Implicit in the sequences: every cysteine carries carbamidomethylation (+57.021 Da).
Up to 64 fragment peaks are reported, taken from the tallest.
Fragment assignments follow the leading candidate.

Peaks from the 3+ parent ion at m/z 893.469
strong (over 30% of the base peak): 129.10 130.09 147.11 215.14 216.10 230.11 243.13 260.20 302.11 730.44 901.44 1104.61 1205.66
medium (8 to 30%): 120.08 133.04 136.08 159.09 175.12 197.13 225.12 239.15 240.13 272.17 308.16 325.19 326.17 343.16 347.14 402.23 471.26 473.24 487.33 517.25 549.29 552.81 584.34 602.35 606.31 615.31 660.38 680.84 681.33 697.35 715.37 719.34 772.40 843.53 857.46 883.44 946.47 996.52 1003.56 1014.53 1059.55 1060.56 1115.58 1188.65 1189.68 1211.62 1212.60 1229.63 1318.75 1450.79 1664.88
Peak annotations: 147.11 -> y1 +K, 260.20 -> y2 +L, 487.33 -> y4 +NL, 602.35 -> y5 +D, 730.44 -> y6 +K, 843.53 -> y7 +L, 1003.56 -> y8 +C, 1104.61 -> y9 +T, 552.81 -> y9^2, 1205.66 -> y10 +T, 1318.75 -> y11 +I, 1664.88 -> y14 +TNM, 243.13 -> b2 +EL, 715.37 -> b6, 901.44 -> b7 +W, 1014.53 -> b8 +I, 1115.58 -> b9 +T, 1229.63 -> b10 +N, 615.31 -> b10^2, 680.84 -> b11^2 +M, 129.10 -> y1-H2O, 130.09 -> y1-NH3, 584.34 -> y5-H2O, 225.12 -> b2-H2O, 326.17 -> b3-H2O, 697.35 -> b6-H2O, 883.44 -> b7-H2O, 996.52 -> b8-H2O, 549.29 -> b9-H2O^2, 1211.62 -> b10-H2O, 1212.60 -> b10-NH3, 606.31 -> b10-H2O^2, 215.14 -> a2, 216.10 -> int(TN), 230.11 -> int(TQ), 302.11 -> int(DW), 343.16 -> int(DNL), 347.14 -> int(TNM), 471.26 -> int(LKDN), 473.24 -> int(TQKD), 517.25 -> int(CLKD), 133.04 -> imm(C(cam)), 159.09 -> imm(W)
Putative peptide: ELTQKDWITNMITTCLKDNLLK, 99%
Modified residues: only the fixed ones
Calculated monoisotopic mass: 2677.3819 Da
Protein match: E3 ISG15--protein ligase HERC5 (HERC5, Q9UII4)
Residues: 454-475
Organism: Homo sapiens
Measured neutral mass: 2677.385 Da
Order taken from the database: E1-L2, T3-D6, N19-L20

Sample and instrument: Organism of origin: Homo sapiens. Conditions of this sample: clinical group: histologically normal; time: fetal; material: ovary; extract: basic reversed-phase peptide fractionation; method: basic reversed-phase fractionation, LTQ Orbitrap Elite; fraction: 03. Cleavage enzyme: trypsin. Ions fragmented via HCD.